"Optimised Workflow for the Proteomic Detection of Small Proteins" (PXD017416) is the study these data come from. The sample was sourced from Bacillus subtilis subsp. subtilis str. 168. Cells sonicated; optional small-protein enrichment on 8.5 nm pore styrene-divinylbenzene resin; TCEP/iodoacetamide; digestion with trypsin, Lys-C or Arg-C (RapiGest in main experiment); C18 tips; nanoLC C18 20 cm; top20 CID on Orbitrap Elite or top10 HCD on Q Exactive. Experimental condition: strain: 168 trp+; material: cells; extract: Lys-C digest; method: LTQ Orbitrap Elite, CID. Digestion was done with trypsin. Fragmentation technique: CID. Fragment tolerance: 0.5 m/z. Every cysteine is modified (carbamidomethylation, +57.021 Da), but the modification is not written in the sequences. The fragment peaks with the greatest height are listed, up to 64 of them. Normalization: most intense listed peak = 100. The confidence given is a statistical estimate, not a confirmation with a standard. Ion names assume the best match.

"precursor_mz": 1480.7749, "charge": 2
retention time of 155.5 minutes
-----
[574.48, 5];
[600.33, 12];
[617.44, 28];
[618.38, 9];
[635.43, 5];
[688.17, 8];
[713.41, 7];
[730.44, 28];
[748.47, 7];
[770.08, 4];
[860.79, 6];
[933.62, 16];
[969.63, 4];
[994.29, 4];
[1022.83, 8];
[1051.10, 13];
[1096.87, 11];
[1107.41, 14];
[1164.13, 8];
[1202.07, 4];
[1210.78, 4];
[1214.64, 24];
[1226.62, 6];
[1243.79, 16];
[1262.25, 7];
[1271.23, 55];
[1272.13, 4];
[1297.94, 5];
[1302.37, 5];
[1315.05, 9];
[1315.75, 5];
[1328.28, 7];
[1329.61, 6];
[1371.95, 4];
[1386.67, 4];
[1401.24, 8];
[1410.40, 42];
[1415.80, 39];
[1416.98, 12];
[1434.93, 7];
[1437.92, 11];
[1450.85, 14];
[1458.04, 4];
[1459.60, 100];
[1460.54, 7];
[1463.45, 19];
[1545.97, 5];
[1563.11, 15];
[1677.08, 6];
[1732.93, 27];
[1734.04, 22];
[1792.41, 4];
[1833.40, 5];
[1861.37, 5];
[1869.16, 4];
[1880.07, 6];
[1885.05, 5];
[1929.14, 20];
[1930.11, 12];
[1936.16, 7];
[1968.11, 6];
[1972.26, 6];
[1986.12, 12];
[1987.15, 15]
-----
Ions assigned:
1415.80: y13
617.44: b5-H2O
730.44: b6-H2O
1732.93: y16
1734.04: y16 iso1
1929.14: y18
1243.79: y11
933.62: y9
1987.15: y19 iso1
1107.41: y22 2+
1416.98: y13 iso1
1986.12: y19
1930.11: y18 iso1
1096.87: y10
1315.05: b25 2+
618.38: b5-H2O iso1
1328.28: y26 2+
748.47: b6
1968.11: y19-H2O
635.43: b5
1545.97: b15
1210.78: b12-H2O
Putative IDs:
  [Carbamyl]-VYDITIIGGGPVGLFTAFYGGMRQASVK - 85%
Modifications: carbamylation on the N-terminus
Chemical formula: C136H210N34O38S
Calculated monoisotopic mass: 2959.5266 Da
Intensity explained: 40%
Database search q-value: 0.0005
Species: Bacillus subtilis
Precursor neutral mass: 2959.535 Da
Residues the ladder does not order: V1-Y2, D3-T5, I7-G9, P11-V12, G13-F15, T16-A17, G20-A25, S26-K28